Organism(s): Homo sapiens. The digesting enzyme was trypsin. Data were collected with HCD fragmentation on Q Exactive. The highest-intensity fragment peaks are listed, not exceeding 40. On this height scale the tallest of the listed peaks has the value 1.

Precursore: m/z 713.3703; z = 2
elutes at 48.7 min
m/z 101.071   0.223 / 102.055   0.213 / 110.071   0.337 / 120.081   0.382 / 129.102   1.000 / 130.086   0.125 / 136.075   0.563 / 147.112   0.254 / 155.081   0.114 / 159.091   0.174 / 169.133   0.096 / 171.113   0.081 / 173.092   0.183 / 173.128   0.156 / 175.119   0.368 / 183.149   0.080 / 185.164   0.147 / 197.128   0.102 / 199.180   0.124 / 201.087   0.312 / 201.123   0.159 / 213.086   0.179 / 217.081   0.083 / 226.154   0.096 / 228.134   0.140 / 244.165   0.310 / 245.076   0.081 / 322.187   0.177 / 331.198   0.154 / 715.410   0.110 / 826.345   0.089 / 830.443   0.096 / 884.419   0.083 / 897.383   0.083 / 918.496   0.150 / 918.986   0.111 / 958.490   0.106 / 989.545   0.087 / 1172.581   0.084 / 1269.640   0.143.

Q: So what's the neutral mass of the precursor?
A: The neutral mass is 1424.726 Da, from (m/z − 1.00728) × 2.

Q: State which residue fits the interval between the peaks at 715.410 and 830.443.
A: The two peaks differ by 115.033; this matches aspartate (D), residue mass 115.027.

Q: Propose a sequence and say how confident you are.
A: (cam)-VPDVQDGELQLR - good, 90%

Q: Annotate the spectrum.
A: {"Q immonium": 101.07, "E immonium": 102.06, "a1": 129.10, "y1": 175.12, "a2": 226.15, "y6": 715.41, "y7": 830.44, "b8": 897.38, "y8": 958.49, "y10": 1172.58, "y11": 1269.64}

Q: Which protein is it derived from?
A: Isoform 3 of Plectin (PLEC, Q15149-3), residues 292 to 303.

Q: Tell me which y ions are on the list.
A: y1, y6, y7, y8, y10 and y11.

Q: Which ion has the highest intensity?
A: The ion a1 gives the peak at m/z 129.102; it corresponds to the first residue (V), charge 1+, minus CO.

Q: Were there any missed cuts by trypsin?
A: No missed sites.